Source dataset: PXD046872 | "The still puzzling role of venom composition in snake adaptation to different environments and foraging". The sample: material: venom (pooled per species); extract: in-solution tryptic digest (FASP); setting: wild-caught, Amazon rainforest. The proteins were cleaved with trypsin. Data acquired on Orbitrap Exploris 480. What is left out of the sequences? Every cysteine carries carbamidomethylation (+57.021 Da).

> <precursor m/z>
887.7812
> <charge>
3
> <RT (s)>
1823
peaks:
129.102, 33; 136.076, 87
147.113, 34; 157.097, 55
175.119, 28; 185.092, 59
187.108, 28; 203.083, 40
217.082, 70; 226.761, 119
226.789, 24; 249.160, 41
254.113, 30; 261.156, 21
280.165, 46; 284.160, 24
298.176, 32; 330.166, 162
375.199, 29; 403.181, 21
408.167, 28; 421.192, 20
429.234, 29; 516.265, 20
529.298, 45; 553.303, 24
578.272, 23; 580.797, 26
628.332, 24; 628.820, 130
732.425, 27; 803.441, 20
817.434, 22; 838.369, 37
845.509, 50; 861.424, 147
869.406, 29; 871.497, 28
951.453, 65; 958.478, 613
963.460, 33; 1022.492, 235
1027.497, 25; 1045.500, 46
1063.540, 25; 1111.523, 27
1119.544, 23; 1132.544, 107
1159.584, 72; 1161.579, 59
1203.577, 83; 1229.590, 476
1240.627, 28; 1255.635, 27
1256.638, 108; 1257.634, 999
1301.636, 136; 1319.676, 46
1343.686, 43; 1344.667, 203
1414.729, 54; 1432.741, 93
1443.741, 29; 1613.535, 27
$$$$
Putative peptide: SPVSNSEHIAPLSLPSSPPSVGSVCR
Reliability: 0.99
Mods: only the fixed ones
Elemental formula: C113H185N33O39S
Theoretical neutral mass: 2660.3228 Da
Explained intensity: 48%
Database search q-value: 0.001
Cleavage: one end was not made by the enzyme
Annotated peaks: 157.097 = a2, 175.119 = y1, 185.092 = b2, 187.108 = int VS, 217.082 = int SE, 280.165 = int PLS-H2O, 284.160 = b3, 298.176 = int PLS, 330.166 = y6-H2O²⁺, 578.272 = y5, 838.369 = b8, 861.424 = y8, 951.453 = b9, 958.478 = y9, 1022.492 = b10, 1027.497 = y10-H2O, 1045.500 = y10, 1119.544 = b11, 1132.544 = y11, 1229.590 = y12, 1301.636 = b13-H2O, 1414.729 = b14-H2O, 1432.741 = b14